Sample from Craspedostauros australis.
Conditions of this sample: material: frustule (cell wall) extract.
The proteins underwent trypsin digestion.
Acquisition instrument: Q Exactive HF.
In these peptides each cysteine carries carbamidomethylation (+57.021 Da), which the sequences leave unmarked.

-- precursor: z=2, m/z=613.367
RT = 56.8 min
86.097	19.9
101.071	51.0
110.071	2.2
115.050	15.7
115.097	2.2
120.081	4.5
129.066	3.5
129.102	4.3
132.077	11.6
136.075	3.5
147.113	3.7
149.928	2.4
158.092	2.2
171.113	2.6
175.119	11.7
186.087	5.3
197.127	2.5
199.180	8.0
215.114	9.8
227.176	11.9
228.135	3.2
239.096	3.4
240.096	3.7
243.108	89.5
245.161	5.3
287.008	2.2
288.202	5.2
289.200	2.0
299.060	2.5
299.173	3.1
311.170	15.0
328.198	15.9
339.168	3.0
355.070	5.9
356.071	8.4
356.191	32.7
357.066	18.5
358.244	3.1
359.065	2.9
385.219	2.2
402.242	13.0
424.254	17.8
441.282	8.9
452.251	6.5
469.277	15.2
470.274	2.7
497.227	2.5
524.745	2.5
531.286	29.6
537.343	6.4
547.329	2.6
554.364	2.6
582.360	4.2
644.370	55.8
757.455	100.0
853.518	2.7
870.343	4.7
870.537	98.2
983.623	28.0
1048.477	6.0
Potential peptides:
* GGQILLLENLR (0.99)
Modifications: none
Formula: C54H96N16O16
Theoretical neutral mass: 1224.7190 Da
Explained intensity: 80%
Order not shown by the fragments: none
Fragment matches:
  86.097 imm L/I
  101.071 imm Q
  115.050 b2
  158.092 y1-NH3
  175.119 y1
  186.087 GQ internal
  199.180 IL-CO internal
  215.114 a3
  227.176 IL internal
  228.135 NL internal
  243.108 b3
  288.202 y2
  299.173 GQI internal
  328.198 a4
  339.168 b4-NH3
  356.191 b4
  385.219 y3-NH3
  402.242 y3
  441.282 a5
  452.251 b5-NH3
  469.277 b5
  531.286 y4
  554.364 a6
  582.360 b6
  644.370 y5
  757.455 y6
  853.518 y7-NH3
  870.537 y7
  983.623 y8